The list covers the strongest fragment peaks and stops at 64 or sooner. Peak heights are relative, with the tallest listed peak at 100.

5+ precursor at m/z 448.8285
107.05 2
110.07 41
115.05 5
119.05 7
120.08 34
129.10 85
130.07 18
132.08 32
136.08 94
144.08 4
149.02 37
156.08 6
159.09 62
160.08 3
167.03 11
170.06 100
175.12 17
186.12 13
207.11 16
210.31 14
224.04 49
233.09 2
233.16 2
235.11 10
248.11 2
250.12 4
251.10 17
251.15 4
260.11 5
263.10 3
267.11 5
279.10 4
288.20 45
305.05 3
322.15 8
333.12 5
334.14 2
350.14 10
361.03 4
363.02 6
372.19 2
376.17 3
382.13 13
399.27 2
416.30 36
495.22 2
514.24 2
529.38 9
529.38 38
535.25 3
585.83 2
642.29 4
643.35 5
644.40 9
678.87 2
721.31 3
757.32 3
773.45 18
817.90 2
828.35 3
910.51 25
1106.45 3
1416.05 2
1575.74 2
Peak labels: 136.08 imm. Y, 159.09 imm. W, 288.20 y2, 110.07 imm. H, 529.38 y4, 416.30 y3, 120.08 imm. F, 910.51 y7, 773.45 y6, 175.12 y1, 251.10 internal DY-CO, 207.11 internal YA-CO, 186.12 internal GK, 382.13 internal HED, 350.14 internal DYA, 235.11 internal YA, 644.40 y5, 322.15 a2, 643.35 y10²⁺, 267.11 internal HE, 279.10 internal DY, 251.15 internal LH, 263.10 internal DF, 585.83 y9²⁺, 817.90 y13²⁺, 372.19 internal AGKD, 678.87 y11²⁺, 495.22 internal LHED, 334.14 internal ADF, 399.27 y3-NH3
Best hit: WYAGKDYADFLHEDLKIR (confidence 99%)
Formula: C105H150N26O29
Precursor mass error: -0.0 ppm
Intensity explained: 55%
Bonds covered: 11 of 17
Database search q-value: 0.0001
From protein: Small ribosomal subunit protein uS3 (rpsC, P21465)
Species: Bacillus subtilis
Measured neutral mass: 2239.106 Da

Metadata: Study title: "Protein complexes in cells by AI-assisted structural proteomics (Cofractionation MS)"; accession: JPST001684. The origin of the sample is Bacillus subtilis subsp. subtilis str. 168. Experimental condition: strain: 168. The digest was prepared with trypsin. The instrument was Q Exactive.